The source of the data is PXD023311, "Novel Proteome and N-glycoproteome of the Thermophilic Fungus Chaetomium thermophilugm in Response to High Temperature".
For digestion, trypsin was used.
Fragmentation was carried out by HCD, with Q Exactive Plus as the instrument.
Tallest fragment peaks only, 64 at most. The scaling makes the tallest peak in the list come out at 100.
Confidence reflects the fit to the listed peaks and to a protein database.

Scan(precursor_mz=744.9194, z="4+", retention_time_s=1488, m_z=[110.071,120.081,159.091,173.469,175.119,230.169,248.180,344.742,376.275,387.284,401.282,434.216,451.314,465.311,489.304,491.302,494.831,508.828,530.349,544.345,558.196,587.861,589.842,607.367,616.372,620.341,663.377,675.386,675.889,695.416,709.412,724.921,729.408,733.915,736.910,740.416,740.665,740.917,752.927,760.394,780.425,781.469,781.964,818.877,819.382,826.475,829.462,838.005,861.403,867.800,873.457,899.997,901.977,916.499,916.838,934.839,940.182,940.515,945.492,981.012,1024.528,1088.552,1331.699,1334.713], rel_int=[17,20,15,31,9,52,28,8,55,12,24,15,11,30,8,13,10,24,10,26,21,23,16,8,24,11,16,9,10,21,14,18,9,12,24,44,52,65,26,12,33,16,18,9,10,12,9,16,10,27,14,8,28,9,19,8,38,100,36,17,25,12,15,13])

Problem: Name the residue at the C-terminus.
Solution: Lysine, K.

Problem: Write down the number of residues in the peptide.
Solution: A total of 18 residues.

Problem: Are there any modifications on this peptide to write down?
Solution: Yes, as follows: a TMT 6/10/11-plex tag on the N-terminus, a TMT 6/10/11-plex tag on K1, a TMT 6/10/11-plex tag on K15 and a TMT 6/10/11-plex tag on K18.

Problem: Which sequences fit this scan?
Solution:
#1 [TMT6plex]-K[TMT6plex]TLQSASGWSFFSNK[TMT6plex]EDK[TMT6plex] | 99%

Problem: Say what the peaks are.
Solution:
F immonium 120.081
W immonium 159.091
intact tag 230.169
b2++ 344.742
y1 376.275
b3++ 401.282
b4++ 465.311
y4++ 489.304
y2 491.302
b5++ 508.828
b6++ 544.345
b7++ 587.861
y6++ 589.842
b8-H2O++ 607.367
b8++ 616.372
y3 620.341
y7++ 663.377
b9++ 709.412
y8++ 736.910
p-H2O++++ 740.416
p-NH3++++ 740.665
p-NH3++++ M+1 740.917
b10++ 752.927
y9++ 780.425
b16+++ 829.462
b17+++ 867.800
y10++ 873.457
b12++ 899.997
y11++ 901.977
y12++ 945.492
y13++ 981.012
y14++ 1024.528
y15++ 1088.552

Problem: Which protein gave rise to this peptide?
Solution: Vesicular-fusion protein sec17-like protein (CTHT_0008760, G0S051, Chaetomium thermophilum), residues 14 to 31.

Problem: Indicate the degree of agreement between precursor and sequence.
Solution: Calculated m/z 744.9205 implies an error of -1.4 ppm.

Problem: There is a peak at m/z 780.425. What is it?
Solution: The peak at m/z 780.425 is assigned to y9++, which represents the last 9 residues (SFFSNKEDK), charge 2+.

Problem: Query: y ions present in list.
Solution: y1, y2, y3, y4, y6, y7, y8, y9, y10, y11, y12, y13, y14 and y15.